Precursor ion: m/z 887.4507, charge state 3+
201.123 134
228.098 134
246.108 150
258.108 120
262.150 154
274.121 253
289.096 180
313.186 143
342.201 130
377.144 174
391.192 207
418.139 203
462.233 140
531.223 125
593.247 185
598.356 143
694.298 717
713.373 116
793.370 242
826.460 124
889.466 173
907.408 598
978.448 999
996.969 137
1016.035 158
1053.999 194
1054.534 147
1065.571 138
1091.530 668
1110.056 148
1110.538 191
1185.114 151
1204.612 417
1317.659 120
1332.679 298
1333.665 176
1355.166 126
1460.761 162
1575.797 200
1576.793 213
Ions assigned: 262.150: y2, 391.192: y3, 593.247: y5, 694.298: y6, 793.370: y7, 907.408: y8, 978.448: y9, 1091.530: y10, 1204.612: y11, 1333.665: y12, 1576.793: y14, 1016.035: y18^2, 1065.571: y19^2, 274.121: b2, 531.223: b4, 1185.114: y21-H2O^2, 201.123: VT internal, 258.108: QE internal, 289.096: C(+57.02)Q internal, 342.201: EVL internal, 418.139: C(+57.02)QE internal
ID: IC(+57.02)QEVLDLLDKQ(+0.98)LLANVTSDESR
Est. probability: 0.45

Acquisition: The specimen is from Mytilus edulis. Experimental condition: material: digestive gland mitochondria; extract: phosphoprotein enrichment; treatment: normoxic control. Protein digestion was performed with trypsin. The measurements were made on Q Exactive.